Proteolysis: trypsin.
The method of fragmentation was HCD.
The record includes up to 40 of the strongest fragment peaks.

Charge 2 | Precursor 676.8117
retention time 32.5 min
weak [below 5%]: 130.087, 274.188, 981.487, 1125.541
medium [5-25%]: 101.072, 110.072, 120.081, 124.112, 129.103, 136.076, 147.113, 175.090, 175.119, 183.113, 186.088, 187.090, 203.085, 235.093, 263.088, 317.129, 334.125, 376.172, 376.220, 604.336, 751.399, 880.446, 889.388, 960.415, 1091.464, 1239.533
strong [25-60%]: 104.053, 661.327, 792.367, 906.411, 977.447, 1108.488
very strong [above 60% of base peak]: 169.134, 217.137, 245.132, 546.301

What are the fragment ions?
y1 (175.119) | y2 (274.188) | y5 (546.301) | y6 (661.327) | y7 (792.367) | y8 (906.411) | y9 (977.447) | y10 (1108.488) | y11 (1239.533) | b2 (245.132) | b3 (376.172) | y8-NH3 (889.388) | y9-NH3 (960.415) | y10-NH3 (1091.464) | a2 (217.137) | internal MA-CO (175.090) | internal AN (186.088) | internal MA (203.085) | internal MM-CO (235.093) | internal MM (263.088) | internal MAN (317.129) | internal MMA (334.125) | imm. Q (101.072) | imm. M (104.053)

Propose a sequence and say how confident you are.
IMMANMDGSQVR
Assignment confidence: confident

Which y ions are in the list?
y1, y2, y5, y6, y7, y8, y9, y10 and y11.

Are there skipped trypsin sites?
It has none.

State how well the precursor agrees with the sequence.
The expected m/z is 676.8096, making the error +3.1 ppm.

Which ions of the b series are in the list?
b2 and b3.